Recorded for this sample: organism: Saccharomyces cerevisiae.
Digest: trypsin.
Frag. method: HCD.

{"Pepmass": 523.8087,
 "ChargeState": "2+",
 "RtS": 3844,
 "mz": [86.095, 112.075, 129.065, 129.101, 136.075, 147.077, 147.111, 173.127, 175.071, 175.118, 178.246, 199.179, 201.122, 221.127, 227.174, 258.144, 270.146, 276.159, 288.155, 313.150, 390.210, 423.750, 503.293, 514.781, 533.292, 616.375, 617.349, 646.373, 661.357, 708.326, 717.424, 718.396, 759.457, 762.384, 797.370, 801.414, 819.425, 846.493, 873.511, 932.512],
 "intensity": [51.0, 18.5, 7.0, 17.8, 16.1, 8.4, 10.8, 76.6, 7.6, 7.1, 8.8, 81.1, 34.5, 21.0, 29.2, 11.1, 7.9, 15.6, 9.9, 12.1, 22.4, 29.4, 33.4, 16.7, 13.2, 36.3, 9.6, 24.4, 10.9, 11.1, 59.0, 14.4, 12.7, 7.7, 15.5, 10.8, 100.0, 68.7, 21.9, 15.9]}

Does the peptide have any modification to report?
No, there is none to report.

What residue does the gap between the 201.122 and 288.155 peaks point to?
Gap 87.033: serine (S), residue mass 87.032.

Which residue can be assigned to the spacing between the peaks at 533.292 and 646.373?
The match is leucine or isoleucine (L/I): gap 113.081, residue mass 113.084.

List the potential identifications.
SLSILKEEK - high

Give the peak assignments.
y1 +K 147.111; y2 +E 276.159; y4 +KE 533.292; y5 +L 646.373; y6 +I 759.457; y7 +S 846.493; y7++ 423.750; b2 +SL 201.122; b3 +S 288.155; y1-H2O 129.101; y2-H2O 258.144; b3-H2O 270.146; a2 173.127; imm L/I 86.095

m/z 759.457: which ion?
Assignment for m/z 759.457: y6, i.e. the last 6 residues (ILKEEK), charge 1+.

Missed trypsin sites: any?
1, namely after K6.

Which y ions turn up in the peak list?
y1, y2, y4, y5, y6 and y7.